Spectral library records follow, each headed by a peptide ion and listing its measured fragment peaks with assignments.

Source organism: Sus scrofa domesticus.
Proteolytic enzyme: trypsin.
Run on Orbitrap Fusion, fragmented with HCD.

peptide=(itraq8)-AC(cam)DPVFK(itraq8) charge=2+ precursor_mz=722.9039
110.072 52
129.102 31
133.043 32 C(cam) immonium
136.076 264
139.087 77
141.094 208
143.102 192
145.100 98
145.110 70
147.110 200
149.117 70
157.097 57
158.081 60
159.104 124
160.088 32
161.111 71
163.111 64
169.134 63
175.120 43
188.111 45
197.129 61
201.180 370
203.184 509
205.190 162
219.191 215
221.194 273
223.201 84
304.224 79
305.207 198
348.250 59 a1
374.230 40
376.245 463 b1
378.195 34
380.199 41
395.214 45
445.268 53
451.314 341 y1
465.238 100
490.306 45
508.278 75 a2
536.274 128 b2
560.295 35
564.308 58
579.316 31
598.382 223 y2
611.345 71
650.299 54
651.303 999 b3
697.450 35 y3
740.389 32
748.355 63 b4
794.504 436 y4
795.520 147
819.428 81 a5
820.441 31
847.424 155 b5
966.492 44 a6
994.488 62 b6
1012.511 33
1069.569 32 y6
1140.599 182
1224.602 31
1280.681 36
1298.688 35
Probability correct: 99%